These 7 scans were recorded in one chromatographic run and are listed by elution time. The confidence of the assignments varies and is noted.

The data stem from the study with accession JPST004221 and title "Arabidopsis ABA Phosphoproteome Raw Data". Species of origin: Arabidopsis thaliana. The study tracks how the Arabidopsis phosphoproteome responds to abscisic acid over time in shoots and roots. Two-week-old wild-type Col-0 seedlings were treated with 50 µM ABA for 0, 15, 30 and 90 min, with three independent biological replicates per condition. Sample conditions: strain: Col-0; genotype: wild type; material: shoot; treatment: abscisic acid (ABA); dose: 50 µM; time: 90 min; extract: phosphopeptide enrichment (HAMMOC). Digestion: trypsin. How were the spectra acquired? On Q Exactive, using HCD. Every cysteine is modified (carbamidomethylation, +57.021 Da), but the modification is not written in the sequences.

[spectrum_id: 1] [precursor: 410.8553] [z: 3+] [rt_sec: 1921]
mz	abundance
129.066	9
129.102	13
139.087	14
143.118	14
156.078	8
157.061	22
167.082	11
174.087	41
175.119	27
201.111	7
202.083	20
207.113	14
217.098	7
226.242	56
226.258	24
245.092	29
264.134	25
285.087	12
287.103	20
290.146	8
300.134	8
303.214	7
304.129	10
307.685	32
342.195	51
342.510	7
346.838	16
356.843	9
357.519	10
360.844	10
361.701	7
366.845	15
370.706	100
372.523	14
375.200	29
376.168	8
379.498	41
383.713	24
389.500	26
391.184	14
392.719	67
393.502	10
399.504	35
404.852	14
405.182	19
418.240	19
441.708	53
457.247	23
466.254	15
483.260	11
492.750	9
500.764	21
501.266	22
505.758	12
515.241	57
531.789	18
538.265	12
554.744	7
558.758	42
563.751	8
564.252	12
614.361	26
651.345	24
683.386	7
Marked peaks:
| m/z | ion |
|---|---|
| 175.119 | y1 |
| 290.146 | y2 |
| 418.240 | y3 |
| 614.361 | y5 |
| 307.685 | y5²⁺ |
| 391.184 | y6²⁺ |
| 441.708 | y7²⁺ |
| 515.241 | y8²⁺ |
| 558.758 | y9²⁺ |
| 202.083 | b2 |
| 201.111 | y3-NH3²⁺ |
| 683.386 | y6-H3PO4 |
| 342.195 | y6-H3PO4²⁺ |
| 392.719 | y7-H3PO4²⁺ |
| 466.254 | y8-H3PO4²⁺ |
| 174.087 | a2 |
| 404.852 | precursor-H2O³⁺ |
| 405.182 | precursor-NH3³⁺ |
Peptide: NSFTS[Phospho]PVKDR
Certainty: secure, 99%
Precursor mass error: -0.1 ppm; Intensity explained: 38%

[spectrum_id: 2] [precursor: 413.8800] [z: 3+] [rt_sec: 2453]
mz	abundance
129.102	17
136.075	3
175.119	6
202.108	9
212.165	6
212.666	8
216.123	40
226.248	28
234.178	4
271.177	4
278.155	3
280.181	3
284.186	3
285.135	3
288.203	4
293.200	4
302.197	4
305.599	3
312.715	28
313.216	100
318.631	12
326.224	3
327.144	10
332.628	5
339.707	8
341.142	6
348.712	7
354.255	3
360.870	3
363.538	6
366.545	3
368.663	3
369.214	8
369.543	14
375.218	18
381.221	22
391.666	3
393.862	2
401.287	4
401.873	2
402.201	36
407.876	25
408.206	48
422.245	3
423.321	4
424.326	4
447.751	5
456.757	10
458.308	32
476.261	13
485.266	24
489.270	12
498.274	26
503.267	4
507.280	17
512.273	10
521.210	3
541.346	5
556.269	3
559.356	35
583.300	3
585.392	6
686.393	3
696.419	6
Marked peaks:
| m/z | ion |
|---|---|
| 175.119 | y1 |
| 288.203 | y2 |
| 401.287 | y3 |
| 458.308 | y4 |
| 559.356 | y5 |
| 280.181 | y5²⁺ |
| 696.419 | y6 |
| 348.712 | y6²⁺ |
| 422.245 | y7²⁺ |
| 556.269 | y9²⁺ |
| 341.142 | b5²⁺ |
| 391.666 | b6²⁺ |
| 271.177 | y2-NH3 |
| 541.346 | y5-H2O |
| 339.707 | y6-H2O²⁺ |
| 456.757 | y8-H3PO4²⁺ |
| 507.280 | y9-H3PO4²⁺ |
| 583.300 | b5-H3PO4 |
| 332.628 | b5-NH3²⁺ |
| 381.221 | precursor-H3PO4³⁺ |
| 407.876 | precursor-H2O³⁺ |
| 408.206 | precursor-NH3³⁺ |
Peptide: KTS[Phospho]FHTGLLR
Certainty: probable, 85%
Runners-up: KT[Phospho]SFHTGLLR (outside chance, 15%)
Same sequence; the site is what is uncertain.
Precursor mass error: +0.7 ppm; Intensity explained: 34%

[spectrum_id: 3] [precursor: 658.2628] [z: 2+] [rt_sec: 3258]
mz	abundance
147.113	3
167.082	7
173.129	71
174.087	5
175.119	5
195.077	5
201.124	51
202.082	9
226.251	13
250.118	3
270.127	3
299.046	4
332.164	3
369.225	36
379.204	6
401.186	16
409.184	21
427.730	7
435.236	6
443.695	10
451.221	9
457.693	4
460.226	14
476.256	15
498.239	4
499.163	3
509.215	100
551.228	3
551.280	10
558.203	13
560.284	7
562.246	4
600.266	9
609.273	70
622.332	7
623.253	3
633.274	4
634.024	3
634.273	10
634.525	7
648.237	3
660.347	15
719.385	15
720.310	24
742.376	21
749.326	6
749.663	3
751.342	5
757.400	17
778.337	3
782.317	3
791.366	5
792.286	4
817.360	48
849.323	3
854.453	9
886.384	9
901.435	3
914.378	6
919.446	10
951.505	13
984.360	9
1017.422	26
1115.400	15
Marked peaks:
| m/z | ion |
|---|---|
| 175.119 | y1 |
| 369.225 | y3 |
| 623.253 | y5 |
| 720.310 | y6 |
| 817.360 | y7 |
| 409.184 | y7²⁺ |
| 984.360 | y8 |
| 1115.400 | y9 |
| 558.203 | y9²⁺ |
| 201.124 | b2 |
| 332.164 | b3 |
| 499.163 | b4 |
| 622.332 | y6-H3PO4 |
| 719.385 | y7-H3PO4 |
| 886.384 | y8-H3PO4 |
| 443.695 | y8-H3PO4²⁺ |
| 1017.422 | y9-H3PO4 |
| 509.215 | y9-H3PO4²⁺ |
| 401.186 | b4-H3PO4 |
| 498.239 | b5-H3PO4 |
| 849.323 | b8-H3PO4 |
| 173.129 | a2 |
| 609.273 | precursor-H3PO4²⁺ |
| 299.046 | internal MS[Phospho] |
Peptide: TVMS[Phospho]PPSS[Phospho]PPR
Certainty: favoured, 80%
Runners-up: TVMS[Phospho]PPS[Phospho]SPPR (outside chance, 15%)
Same sequence; the site is what is uncertain.

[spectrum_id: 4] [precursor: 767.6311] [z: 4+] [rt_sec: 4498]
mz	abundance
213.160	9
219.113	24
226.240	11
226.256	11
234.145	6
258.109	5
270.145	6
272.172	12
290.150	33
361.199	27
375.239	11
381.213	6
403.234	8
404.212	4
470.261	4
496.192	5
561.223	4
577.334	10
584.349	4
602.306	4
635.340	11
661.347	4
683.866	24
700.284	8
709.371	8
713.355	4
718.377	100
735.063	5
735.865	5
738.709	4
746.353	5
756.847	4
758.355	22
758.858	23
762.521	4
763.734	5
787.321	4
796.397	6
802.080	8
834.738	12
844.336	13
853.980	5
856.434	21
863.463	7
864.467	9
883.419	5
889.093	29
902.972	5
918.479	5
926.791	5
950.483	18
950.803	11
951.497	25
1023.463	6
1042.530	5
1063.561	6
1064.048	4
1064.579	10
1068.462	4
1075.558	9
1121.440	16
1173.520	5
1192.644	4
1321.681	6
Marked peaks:
| m/z | ion |
|---|---|
| 902.972 | y16²⁺ |
| 709.371 | y19³⁺ |
| 796.397 | y22³⁺ |
| 834.738 | y23³⁺ |
| 889.093 | y24³⁺ |
| 926.791 | y25³⁺ |
| 219.113 | b2 |
| 290.150 | b3 |
| 403.234 | b4 |
| 853.980 | y16-H3PO4²⁺ |
| 375.239 | a4 |
Peptide: FAAIYDSSSPSHPLLSKPSTSALDS[Phospho]PRR
Certainty: uncertain, 50%
Runners-up: FAAIYDSSSPSHPLLS[Phospho]KPSTSALDSPRR (outside chance, 15%); FAAIYDSSSPSHPLLSKPSTS[Phospho]ALDSPRR (outside chance, 10%); FAAIYDSSSPSHPLLSKPS[Phospho]TSALDSPRR (outside chance, 5%)
Same sequence; the site is what is uncertain.
Looks chimeric with: VLEQLSGQTPVFSK (2+, m/z 766.92): b2 213.160, y2 234.145, y3 381.213, b4 470.261, y5 577.334, y8 863.463

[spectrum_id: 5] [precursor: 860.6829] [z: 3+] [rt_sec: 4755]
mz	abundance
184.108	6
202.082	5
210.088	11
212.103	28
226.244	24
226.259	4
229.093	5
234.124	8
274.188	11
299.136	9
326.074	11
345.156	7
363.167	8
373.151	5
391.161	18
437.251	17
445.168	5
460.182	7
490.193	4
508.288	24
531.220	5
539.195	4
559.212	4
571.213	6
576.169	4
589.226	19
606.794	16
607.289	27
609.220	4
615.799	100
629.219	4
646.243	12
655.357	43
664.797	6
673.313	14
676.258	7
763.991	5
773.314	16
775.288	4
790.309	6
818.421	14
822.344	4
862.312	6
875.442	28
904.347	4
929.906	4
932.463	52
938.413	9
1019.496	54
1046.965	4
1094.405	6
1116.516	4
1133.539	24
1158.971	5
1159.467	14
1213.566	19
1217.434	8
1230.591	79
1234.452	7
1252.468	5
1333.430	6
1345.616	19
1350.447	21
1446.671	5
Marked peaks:
| m/z | ion |
|---|---|
| 274.188 | y2 |
| 437.251 | y3 |
| 508.288 | y4 |
| 655.357 | y5 |
| 818.421 | y6 |
| 875.442 | y7 |
| 932.463 | y8 |
| 1019.496 | y9 |
| 1133.539 | y10 |
| 1230.591 | y11 |
| 615.799 | y11²⁺ |
| 1345.616 | y12 |
| 673.313 | y12²⁺ |
| 1446.671 | y13 |
| 938.413 | y17²⁺ |
| 326.074 | b3 |
| 576.169 | b5 |
| 1350.447 | b12 |
| 1116.516 | y10-NH3 |
| 1213.566 | y11-NH3 |
| 606.794 | y11-H2O²⁺ |
| 607.289 | y11-NH3²⁺ |
| 664.797 | y12-NH3²⁺ |
| 929.906 | y17-NH3²⁺ |
| 391.161 | b4-H3PO4 |
| 1252.468 | b12-H3PO4 |
| 1333.430 | b12-NH3 |
| 184.108 | internal PN-CO |
| 202.082 | internal SN |
| 212.103 | internal PN |
| 229.093 | internal NN |
| 299.136 | internal PNS |
| 445.168 | internal ESNN |
Peptide: GTS[Phospho]YSESNNNTDPNSGGYFAYVR
Certainty: uncertain, 60%
Runners-up: GT[Phospho]SYSESNNNTDPNSGGYFAYVR (outside chance, 30%); GTSYS[Phospho]ESNNNTDPNSGGYFAYVR (outside chance, 5%)
Same sequence; the site is what is uncertain.

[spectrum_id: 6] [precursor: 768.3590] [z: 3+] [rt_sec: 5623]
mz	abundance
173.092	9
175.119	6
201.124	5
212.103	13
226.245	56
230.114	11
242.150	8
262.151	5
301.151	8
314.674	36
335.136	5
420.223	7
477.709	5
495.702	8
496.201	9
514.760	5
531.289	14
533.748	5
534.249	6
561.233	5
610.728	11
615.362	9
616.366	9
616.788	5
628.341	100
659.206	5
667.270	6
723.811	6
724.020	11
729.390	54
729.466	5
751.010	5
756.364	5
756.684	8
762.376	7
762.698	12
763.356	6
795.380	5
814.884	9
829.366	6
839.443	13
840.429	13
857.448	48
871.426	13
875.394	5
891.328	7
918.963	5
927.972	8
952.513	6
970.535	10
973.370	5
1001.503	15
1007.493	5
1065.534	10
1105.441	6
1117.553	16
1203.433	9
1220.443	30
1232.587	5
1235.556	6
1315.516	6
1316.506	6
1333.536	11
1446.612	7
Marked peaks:
| m/z | ion |
|---|---|
| 175.119 | y1 |
| 262.151 | y2 |
| 531.289 | y5 |
| 628.341 | y6 |
| 314.674 | y6²⁺ |
| 729.390 | y7 |
| 857.448 | y8 |
| 970.535 | y9 |
| 891.328 | b8 |
| 1220.443 | b11 |
| 1333.536 | b12 |
| 1446.612 | b13 |
| 839.443 | y8-H2O |
| 840.429 | y8-NH3 |
| 420.223 | y8-H2O²⁺ |
| 952.513 | y9-H2O |
| 659.206 | b6-NH3 |
| 973.370 | b9-NH3 |
| 1235.556 | b12-H3PO4 |
| 1315.516 | b12-H2O |
| 1316.506 | b12-NH3 |
| 173.092 | internal AT |
| 212.103 | internal QT-H2O |
| 230.114 | internal QT |
| 242.150 | internal LQ |
Peptide: QPGS[Phospho]PETNVDDLLQTPPATSR
Certainty: secure, 98%
Precursor mass error: +3.2 ppm; Intensity explained: 56%

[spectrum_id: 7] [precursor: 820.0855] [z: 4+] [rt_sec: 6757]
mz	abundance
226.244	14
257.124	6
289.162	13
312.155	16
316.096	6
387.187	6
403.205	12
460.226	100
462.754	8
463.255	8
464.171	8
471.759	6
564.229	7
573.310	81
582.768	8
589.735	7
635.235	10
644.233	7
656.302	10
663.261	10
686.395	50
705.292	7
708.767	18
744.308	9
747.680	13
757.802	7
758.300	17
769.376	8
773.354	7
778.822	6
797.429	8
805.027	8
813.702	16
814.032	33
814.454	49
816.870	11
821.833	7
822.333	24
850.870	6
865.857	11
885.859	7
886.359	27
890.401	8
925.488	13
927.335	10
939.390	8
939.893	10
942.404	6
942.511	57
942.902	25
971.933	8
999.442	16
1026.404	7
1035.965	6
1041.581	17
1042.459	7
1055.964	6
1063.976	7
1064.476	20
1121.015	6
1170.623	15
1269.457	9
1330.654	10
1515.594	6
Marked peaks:
| m/z | ion |
|---|---|
| 705.292 | y13²⁺ |
| 778.822 | y14²⁺ |
| 822.333 | y15²⁺ |
| 865.857 | y16²⁺ |
| 939.390 | y17²⁺ |
| 644.233 | b14²⁺ |
| 769.376 | y7-H3PO4 |
| 582.768 | y12-H3PO4²⁺ |
| 656.302 | y13-H3PO4²⁺ |
| 773.354 | y15-H3PO4²⁺ |
| 816.870 | y16-H3PO4²⁺ |
| 890.401 | y17-H3PO4²⁺ |
| 316.096 | b3-H2O |
| 1269.457 | b14-H2O |
| 635.235 | b14-H2O²⁺ |
| 939.893 | y17²⁺+i |
Peptide: EGM[Oxidation]GGGGGGHDPFDIFSSFFGSGGHPFGS[Phospho]HSR
Certainty: uncertain, 50%
Runners-up: EGM[Oxidation]GGGGGGHDPFDIFSSFFGSGGHPFGSHS[Phospho]R (outside chance, 35%)
Same sequence; the site is what is uncertain.
From protein: Chaperone protein dnaJ 2 (ATJ2, P42825); Species: Arabidopsis thaliana